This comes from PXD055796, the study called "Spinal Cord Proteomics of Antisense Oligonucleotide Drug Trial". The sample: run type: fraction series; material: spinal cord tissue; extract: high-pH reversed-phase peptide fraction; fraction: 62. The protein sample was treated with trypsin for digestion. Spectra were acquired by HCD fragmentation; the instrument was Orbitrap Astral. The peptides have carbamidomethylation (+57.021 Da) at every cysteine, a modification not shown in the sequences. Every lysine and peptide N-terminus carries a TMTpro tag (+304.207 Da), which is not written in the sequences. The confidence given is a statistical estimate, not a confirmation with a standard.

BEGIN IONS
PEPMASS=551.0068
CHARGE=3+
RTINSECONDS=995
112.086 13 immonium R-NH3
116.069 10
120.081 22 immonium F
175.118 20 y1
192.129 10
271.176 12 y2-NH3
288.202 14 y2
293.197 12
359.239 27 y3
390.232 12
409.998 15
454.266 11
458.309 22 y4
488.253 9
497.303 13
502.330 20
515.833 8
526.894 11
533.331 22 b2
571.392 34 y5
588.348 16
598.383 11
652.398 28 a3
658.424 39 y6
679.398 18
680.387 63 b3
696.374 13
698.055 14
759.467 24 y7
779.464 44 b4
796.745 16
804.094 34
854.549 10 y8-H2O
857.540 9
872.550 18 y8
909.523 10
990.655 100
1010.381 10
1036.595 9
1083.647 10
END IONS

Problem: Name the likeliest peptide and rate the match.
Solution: LDFVLTSLVALR (firm)

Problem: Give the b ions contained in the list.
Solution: b2, b3 and b4.

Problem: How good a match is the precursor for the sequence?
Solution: That is an error of -3.3 ppm, since the calculated m/z is 551.0086.